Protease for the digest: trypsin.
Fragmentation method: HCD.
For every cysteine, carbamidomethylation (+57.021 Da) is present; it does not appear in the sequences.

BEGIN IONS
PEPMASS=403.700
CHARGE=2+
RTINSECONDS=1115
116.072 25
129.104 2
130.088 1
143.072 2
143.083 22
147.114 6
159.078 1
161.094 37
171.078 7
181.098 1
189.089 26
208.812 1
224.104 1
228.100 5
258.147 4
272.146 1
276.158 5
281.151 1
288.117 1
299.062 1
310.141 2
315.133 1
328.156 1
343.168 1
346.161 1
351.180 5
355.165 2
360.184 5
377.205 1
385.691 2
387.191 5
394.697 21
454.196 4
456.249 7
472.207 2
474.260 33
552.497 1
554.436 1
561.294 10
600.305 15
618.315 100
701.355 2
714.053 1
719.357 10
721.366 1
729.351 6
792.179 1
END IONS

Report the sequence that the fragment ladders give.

Neutral precursor mass: 805.385 Da, from m/z 403.700 at charge 2+.

y ladder from the C-terminus, baseline water + proton = 19.018:
y1 147.114: +128.096 = K
y2 276.158: +129.044 = E
y3 377.205: +101.047 = T
y4 474.260: +97.055 = P
y5 561.294: +87.034 = S
y6 618.315: +57.021 = G
y7 719.357: +101.042 = T
Step from the final y ion to the whole peptide (MH+): 87.04 = S

Match = STGSPTEK, mass (calc.) = 805.382 Da.

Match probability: 0.99
Assigned peaks:
y1-H2O 129.104
y1-NH3 130.088
y1 147.114
int TG 159.078
a2 161.094
b2-H2O 171.078
b2 189.089
b3-H2O 228.100
y2-H2O 258.147
y5-H2O 2+ 272.146
y2 276.158
y5 2+ 281.151
int PTE-H2O 310.141
b4-H2O 315.133
int PTE 328.156
y7-H2O 2+ 351.180
y7 2+ 360.184
y3 377.205
parent-H2O 2+ 394.697
y4-H2O 456.249
y4 474.260
y5 561.294
y6-H2O 600.305
y6 618.315
y7-H2O 701.355
y7 719.357